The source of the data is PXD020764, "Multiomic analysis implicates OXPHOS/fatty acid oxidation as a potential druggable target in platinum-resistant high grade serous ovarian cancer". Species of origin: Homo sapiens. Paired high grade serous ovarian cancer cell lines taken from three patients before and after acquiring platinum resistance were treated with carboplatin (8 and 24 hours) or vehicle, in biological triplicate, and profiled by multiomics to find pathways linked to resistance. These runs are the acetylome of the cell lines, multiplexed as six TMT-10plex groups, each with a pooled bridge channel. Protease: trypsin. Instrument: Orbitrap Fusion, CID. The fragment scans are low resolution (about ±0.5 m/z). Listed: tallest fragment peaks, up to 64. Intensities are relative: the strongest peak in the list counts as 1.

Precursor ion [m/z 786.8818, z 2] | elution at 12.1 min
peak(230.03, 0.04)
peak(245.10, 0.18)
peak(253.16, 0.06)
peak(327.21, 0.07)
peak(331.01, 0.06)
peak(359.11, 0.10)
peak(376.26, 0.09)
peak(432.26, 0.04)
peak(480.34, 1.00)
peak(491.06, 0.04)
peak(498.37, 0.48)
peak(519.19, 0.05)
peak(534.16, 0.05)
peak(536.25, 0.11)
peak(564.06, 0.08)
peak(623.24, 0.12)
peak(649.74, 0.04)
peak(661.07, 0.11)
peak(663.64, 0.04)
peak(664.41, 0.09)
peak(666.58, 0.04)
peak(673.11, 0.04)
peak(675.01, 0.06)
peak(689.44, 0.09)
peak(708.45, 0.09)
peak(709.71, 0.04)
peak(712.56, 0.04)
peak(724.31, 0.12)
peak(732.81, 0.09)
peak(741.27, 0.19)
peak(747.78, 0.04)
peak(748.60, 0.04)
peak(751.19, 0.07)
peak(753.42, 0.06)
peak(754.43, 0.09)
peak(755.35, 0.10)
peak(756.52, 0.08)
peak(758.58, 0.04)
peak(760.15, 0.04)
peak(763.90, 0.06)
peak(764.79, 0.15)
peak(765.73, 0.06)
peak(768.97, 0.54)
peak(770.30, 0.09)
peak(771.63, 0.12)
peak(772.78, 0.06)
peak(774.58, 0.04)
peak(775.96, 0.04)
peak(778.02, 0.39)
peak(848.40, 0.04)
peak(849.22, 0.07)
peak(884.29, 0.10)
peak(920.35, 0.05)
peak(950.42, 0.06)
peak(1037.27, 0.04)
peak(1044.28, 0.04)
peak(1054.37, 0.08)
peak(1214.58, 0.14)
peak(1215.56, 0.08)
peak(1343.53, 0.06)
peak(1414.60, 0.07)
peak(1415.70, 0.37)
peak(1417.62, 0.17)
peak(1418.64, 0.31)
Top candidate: [TMT6plex]-EC[Carbamidomethyl]K[Acetyl]C[Carbamidomethyl]TSC[Carbamidomethyl]K[TMT6plex] (99%)
Elemental formula: C57[13C]8H111N15[15N]2O21S3
Calculated monoisotopic mass: 1571.7512 Da
Mass error: -1.3 ppm
Intensity explained: 21%
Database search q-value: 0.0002
Order not shown by the fragments: none
Fragment ions:
359.11: b1
376.26: y1
536.25: y2
623.24: y3
689.44: b3
724.31: y4
778.02: prec-18^2
849.22: b4
884.29: y5
950.42: b5
1037.27: b6
1054.37: y6
1214.58: y7
1215.56: y7 13C